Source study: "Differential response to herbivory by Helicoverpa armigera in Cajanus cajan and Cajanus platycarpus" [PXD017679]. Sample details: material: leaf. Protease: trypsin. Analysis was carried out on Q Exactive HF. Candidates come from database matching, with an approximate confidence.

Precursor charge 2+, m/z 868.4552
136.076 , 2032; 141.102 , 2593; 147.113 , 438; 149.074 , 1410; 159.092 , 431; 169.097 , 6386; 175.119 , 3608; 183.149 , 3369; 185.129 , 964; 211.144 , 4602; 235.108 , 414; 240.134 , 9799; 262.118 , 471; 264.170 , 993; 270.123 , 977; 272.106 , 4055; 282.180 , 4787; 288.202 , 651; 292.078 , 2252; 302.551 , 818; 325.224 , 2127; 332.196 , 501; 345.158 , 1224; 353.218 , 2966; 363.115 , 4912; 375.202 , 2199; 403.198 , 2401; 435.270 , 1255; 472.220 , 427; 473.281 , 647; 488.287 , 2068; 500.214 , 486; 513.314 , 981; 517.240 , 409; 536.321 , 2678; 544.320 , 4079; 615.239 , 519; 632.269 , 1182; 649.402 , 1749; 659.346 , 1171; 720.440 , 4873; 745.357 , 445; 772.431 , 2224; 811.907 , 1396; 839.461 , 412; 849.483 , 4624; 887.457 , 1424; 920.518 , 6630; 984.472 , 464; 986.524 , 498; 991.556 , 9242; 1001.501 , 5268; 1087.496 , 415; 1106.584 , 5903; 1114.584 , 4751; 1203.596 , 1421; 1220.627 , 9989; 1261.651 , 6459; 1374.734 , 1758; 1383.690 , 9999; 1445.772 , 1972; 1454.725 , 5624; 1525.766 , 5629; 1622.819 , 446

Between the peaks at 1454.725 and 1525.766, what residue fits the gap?
The observed gap, 71.041, agrees with the residue mass of alanine (A), 71.037.

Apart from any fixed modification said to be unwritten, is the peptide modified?
None to report.

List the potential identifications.
LPAAYNDAAEALTFIR, very high, 99%

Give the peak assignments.
y12 1383.690; y11 1220.627; internal PAA 240.134; y9 991.556; y8 920.518; internal PA 169.097; y10 1106.584; y14 1525.766; y13 1454.725; y6 720.440; b3 282.180; y7 849.483; b2 211.144; y1 175.119; a2 183.149; b4 353.218; y4 536.321; internal PA-CO 141.102; internal PAAY 403.198; a4 325.224; imm. Y 136.076; y5 649.402; y11-NH3 1203.596; y15^2 811.907; y3 435.270; internal PAAYND 632.269; b3-H2O 264.170; internal AL 185.129; y2 288.202; y15 1622.819; b7 745.357; b11 1087.496; internal AY 235.108; internal PAAYN 517.240

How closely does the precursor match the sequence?
Calculation gives m/z 868.4543, hence an error of +1.0 ppm.

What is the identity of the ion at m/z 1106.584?
The annotation at m/z 1106.584 is y10, which stands for the last 10 residues (DAAEALTFIR), charge 1+.

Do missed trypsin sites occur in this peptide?
None present.